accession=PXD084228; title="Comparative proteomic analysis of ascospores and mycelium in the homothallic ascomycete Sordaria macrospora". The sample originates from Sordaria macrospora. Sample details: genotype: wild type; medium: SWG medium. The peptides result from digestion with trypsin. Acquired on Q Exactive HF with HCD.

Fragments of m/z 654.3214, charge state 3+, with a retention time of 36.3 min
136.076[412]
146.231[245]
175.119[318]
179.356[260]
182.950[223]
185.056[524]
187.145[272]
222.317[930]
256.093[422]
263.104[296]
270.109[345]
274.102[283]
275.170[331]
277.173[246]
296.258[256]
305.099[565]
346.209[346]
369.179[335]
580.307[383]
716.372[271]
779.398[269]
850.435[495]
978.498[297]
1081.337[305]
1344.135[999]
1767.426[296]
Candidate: DSAAGAPDGVAAQAQAAYAGAK - 90%
Calculated monoisotopic mass: 1959.9286 Da
Precursor error: +7.0 ppm
Explained intensity: 41%
Cleavages seen: 7 of 21
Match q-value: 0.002
Protein: HIG1 domain-containing protein (SMACR_07384, A0A8S8ZK36)
Location: 155-176
Observed mass: 1959.942 Da
Residues whose order the peaks leave open: D1-A3, A4-A12, Q15-A16, A17-Y18, G20-K22
Annotated peaks:
185.056	b2-18
850.435	y9
256.093	b3-18
136.076	immonium Y
580.307	y6
346.209	y4
270.109	int. PDG
275.170	y3
978.498	y10
274.102	b3
779.398	y8